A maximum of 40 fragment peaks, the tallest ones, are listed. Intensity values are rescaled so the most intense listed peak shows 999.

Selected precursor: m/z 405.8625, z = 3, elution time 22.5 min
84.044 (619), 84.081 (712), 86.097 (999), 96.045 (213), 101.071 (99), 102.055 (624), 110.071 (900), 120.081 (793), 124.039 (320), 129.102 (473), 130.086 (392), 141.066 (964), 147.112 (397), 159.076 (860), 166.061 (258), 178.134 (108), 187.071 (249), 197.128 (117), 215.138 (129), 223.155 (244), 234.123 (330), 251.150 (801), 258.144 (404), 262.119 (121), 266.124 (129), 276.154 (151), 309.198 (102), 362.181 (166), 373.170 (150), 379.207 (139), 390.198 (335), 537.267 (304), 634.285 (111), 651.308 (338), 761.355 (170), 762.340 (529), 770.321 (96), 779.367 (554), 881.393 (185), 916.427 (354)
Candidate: GELHQNFNEK [0.99]
Molecular formula: C52H78N16O18; Precursor error: -1.9 ppm; Intensity explained: 82%; Bonds covered: 8 of 9; Precursor neutral mass: 1214.566 Da; Residues whose order the peaks leave open: G1-E2
Ions assigned:
* 86.097 = imm L/I
* 110.071 = imm H
* 159.076 = a2
* 251.150 = int LH
* 120.081 = imm F
* 84.081 = imm K-17
* 102.055 = imm E
* 84.044 = imm E-18
* 779.367 = y6
* 762.340 = y6-17
* 129.102 = y1-18
* 258.144 = y2-18
* 147.112 = y1
* 130.086 = y1-17
* 916.427 = y7
* 651.308 = y5
* 390.198 = y3
* 234.123 = int NF-28
* 537.267 = y4
* 187.071 = b2
* 223.155 = int LH-28
* 761.355 = y6-18
* 276.154 = y2
* 373.170 = y3-17
* 379.207 = int LHQ
* 266.124 = int HQ
* 262.119 = int NF
* 634.285 = y5-17
* 101.071 = imm Q

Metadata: Sample organism: Schistosoma mansoni. Conditions of this sample: material: esophageal fragment of adult worm; time: adult, 45 days after mouse infection. The proteins were cleaved with trypsin. Run on Q Exactive HF.